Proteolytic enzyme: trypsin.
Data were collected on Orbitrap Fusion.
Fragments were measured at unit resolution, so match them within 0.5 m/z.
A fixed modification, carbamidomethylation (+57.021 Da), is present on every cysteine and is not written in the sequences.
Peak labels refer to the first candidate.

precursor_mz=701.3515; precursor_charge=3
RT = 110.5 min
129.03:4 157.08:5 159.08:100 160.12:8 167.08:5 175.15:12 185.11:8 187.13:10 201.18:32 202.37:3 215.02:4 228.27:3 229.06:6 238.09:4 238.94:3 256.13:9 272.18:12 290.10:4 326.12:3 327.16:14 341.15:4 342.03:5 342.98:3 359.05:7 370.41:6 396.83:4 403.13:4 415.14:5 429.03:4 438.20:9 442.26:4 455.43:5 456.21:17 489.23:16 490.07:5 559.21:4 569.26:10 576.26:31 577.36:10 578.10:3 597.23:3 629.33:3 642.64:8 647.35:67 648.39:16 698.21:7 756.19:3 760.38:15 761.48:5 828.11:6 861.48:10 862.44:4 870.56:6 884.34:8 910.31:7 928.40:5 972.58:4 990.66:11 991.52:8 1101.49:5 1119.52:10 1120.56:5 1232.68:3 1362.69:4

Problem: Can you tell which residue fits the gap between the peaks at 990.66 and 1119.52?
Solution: A gap of 128.86 fits glutamate (E), residue mass 129.04.

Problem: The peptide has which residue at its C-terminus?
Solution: Arginine [R].

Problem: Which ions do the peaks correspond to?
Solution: y1+ = 175.15 | y4+ = 489.23 | y5+ = 576.26 | y6+ = 647.35 | y7+ = 760.38 | y8+ = 861.48 | y9+ = 990.66 | y10+ = 1119.52 | y11+ = 1232.68 | b2+ = 229.06 | b3+ = 415.14 | y1-H2O+ = 157.08 | y2-NH3+ = 272.18 | y6-H2O+ = 629.33 | y10-H2O+ = 1101.49 | y17-H2O++ = 928.40 | a2+ = 201.18 | immonium W = 159.08 | y4+ isotope = 490.07 | y5+ isotope = 577.36 | y6+ isotope = 648.39 | y7+ isotope = 761.48 | y8+ isotope = 862.44 | y9+ isotope = 991.52 | y10+ isotope = 1120.56

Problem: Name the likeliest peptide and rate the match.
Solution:
#1 DIWPSAAEIEETIASSINR: near certain, 99%

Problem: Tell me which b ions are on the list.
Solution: b2 and b3.

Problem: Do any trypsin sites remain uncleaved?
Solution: Zero missed sites.

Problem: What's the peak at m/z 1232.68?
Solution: m/z 1232.68 = y11+; the last 11 residues (IEETIASSINR), charge 1+.